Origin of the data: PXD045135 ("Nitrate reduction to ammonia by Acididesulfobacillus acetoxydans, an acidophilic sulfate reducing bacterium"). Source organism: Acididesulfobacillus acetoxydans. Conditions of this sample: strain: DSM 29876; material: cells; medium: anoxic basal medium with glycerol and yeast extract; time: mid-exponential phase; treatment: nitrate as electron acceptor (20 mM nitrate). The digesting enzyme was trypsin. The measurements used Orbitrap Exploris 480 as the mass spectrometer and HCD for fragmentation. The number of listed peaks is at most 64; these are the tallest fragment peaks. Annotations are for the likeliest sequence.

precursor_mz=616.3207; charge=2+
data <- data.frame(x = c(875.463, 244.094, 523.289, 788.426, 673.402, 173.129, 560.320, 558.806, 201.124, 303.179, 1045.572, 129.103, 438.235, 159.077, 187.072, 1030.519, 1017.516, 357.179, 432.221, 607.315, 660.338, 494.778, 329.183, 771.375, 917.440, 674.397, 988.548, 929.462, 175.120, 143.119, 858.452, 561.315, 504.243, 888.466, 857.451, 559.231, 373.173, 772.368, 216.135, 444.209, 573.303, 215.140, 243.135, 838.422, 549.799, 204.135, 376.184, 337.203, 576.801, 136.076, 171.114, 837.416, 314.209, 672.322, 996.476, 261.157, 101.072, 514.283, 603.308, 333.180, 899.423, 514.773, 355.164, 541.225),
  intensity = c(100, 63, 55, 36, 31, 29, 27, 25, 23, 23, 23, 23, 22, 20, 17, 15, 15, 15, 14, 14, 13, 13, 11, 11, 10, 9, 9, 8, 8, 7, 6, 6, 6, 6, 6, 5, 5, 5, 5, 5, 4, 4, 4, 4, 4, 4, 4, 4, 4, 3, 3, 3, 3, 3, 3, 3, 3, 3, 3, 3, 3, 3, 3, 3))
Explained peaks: y1 +R = 175.120 | y2 +Q = 303.179 | y3 +E = 432.221 | y4 +K = 560.320 | y5 +I = 673.402 | y5++ = 337.203 | y6 +D = 788.426 | y7 +S = 875.463 | y7++ = 438.235 | y8 +L = 988.548 | y8++ = 494.778 | y9 +G = 1045.572 | y9++ = 523.289 | y10++ +A = 558.806 | b2 +DA = 187.072 | b3 +G = 244.094 | b4 +L = 357.179 | b5 +S = 444.209 | b7 +DI = 672.322 | b9 +KE = 929.462 | y7-H2O = 857.451 | y9-H2O++ = 514.283 | y9-NH3++ = 514.773 | y10-H2O++ = 549.799 | b6-H2O = 541.225 | a2 = 159.077 | a4 = 329.183 | p-H2O++ = 607.315 | internal GL-CO = 143.119 | internal GL = 171.114 | internal GLSD = 373.173 | immonium Q = 101.072
Top candidate: DAGLSDIKEQR (0.99)
Mods: none
Elemental formula: C50H86N16O20
Precursor error: +5.2 ppm
Source protein: Cobalt ABC transporter, inner membrane subunit CbiQ (DEACI_1324, A0A8S0WX18)
Measured neutral mass: 1230.627 Da
Order not shown by the fragments: none
Apparently also in the isolation window: TVLEQGVQDGGK (2+), giving b2 = 201.124 | y2 = 204.135 | y3 = 261.157 | b3 = 314.209 | y4 = 376.184 | y5 = 504.243 | y7 = 660.338 | y9 = 917.440 | y10 = 1030.519